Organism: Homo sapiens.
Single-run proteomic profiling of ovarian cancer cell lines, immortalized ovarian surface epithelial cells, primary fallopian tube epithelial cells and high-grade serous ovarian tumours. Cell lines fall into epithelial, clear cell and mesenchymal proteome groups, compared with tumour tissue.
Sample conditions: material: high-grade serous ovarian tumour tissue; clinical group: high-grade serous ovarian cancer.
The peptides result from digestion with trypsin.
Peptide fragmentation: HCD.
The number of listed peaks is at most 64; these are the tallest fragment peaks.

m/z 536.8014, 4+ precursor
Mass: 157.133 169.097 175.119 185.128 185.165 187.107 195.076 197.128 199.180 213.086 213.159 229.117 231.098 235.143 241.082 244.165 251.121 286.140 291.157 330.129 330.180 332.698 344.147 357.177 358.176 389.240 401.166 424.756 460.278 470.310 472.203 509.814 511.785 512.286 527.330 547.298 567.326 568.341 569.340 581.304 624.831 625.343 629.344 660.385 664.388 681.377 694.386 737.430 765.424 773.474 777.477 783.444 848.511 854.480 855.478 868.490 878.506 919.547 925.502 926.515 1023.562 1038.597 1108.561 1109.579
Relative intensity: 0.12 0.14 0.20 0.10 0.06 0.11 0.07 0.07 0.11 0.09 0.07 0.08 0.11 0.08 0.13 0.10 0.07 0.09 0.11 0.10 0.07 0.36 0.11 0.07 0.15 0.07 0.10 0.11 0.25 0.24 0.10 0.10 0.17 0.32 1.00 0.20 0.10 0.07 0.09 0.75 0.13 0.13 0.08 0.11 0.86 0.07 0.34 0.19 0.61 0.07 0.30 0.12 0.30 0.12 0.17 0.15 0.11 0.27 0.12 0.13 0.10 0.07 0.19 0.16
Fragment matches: y1 = 175.119 | y4 = 470.310 | y5 = 527.330 | y6 = 664.388 | y6 2+ = 332.698 | y7 = 777.477 | y7 2+ = 389.240 | y8 = 848.511 | y8 2+ = 424.756 | y9 = 919.547 | y9 2+ = 460.278 | y10 2+ = 509.814 | y11 2+ = 567.326 | y13 2+ = 681.377 | b3 = 330.129 | b7 = 783.444 | b2-H2O = 241.082 | b5-H2O = 581.304 | b5-H2O 2+ = 291.157 | b6-H2O = 694.386 | b7-H2O = 765.424 | b8-H2O = 878.506 | b10-H2O = 1108.561 | a2 = 231.098 | internal AL-CO = 157.133 | internal AL = 185.128 | internal PV = 197.128 | internal LD = 229.117 | internal DVA = 286.140 | internal LDD = 344.147 | internal DVAA = 357.177 | internal DDVA = 401.166
First choice: EEALRLALDDVAALHGPVVR [99%]
PTMs: none; Formula: C94H158N28O29; Calculated mass: 2143.1750 Da; From protein: L-amino-acid oxidase (IL4I1, Q96RQ9); Position in protein: 413-432; Precursor neutral mass: 2143.176 Da; Order not shown by the fragments: E1-A3, L4-A7, L8-D9, P17-V19